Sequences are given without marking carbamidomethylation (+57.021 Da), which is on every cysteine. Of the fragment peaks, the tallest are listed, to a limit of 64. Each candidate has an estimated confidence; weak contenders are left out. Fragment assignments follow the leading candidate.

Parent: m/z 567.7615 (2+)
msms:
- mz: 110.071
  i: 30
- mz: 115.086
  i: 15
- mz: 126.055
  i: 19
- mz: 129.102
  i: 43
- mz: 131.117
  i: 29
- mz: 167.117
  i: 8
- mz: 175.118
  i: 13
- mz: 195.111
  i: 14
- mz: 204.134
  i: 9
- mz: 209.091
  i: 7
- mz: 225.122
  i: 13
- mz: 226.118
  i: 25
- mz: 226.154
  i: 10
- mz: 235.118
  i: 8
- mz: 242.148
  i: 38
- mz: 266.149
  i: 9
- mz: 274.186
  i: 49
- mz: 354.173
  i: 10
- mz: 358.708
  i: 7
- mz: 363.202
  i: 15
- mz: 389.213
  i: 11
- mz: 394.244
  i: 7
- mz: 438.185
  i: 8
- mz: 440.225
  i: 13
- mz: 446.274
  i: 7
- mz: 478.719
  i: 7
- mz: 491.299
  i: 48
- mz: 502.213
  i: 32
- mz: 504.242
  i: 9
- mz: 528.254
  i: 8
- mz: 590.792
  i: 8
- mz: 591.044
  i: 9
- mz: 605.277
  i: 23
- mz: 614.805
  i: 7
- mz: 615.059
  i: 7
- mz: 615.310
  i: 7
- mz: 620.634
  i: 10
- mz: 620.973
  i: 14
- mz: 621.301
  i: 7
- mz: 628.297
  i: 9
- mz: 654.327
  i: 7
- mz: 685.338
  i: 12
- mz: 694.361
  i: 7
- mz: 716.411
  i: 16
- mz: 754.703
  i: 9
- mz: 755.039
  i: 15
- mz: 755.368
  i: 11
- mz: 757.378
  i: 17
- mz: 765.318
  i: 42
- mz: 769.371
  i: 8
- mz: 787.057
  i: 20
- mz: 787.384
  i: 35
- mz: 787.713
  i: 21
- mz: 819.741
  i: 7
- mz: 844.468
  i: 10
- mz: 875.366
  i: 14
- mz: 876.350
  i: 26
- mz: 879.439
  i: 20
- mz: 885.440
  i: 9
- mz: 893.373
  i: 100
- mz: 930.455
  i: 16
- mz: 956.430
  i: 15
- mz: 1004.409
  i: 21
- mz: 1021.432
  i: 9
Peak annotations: y1 at 175.118; b2-NH3 at 225.122; b2 at 242.148; y2 at 274.186; y3 at 389.213; y7-H2O++ at 438.185; y8-H2O++ at 502.213; y4 at 504.242; y6 at 765.318; y7-H2O at 875.366; y7-NH3 at 876.350; y7 at 893.373; y8-NH3 at 1004.409; y8 at 1021.432
Putative IDs:
1) IQQCTDDVR	0.99
PTMs: only the fixed ones
Chemical formula: C44H75N15O18S
Matched intensity: 35%
Bonds covered: 7 of 8
Organism: Homo sapiens
Residues the ladder does not order: C4-T5

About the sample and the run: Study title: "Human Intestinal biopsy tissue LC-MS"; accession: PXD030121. The sample was prepared from Homo sapiens. Experimental condition: material: colon biopsy tissue; clinical group: severe ulcerative colitis; treatment: none (no infliximab history). Enzyme: trypsin. The instrument was Orbitrap Exploris 480, and the fragmentation method was HCD.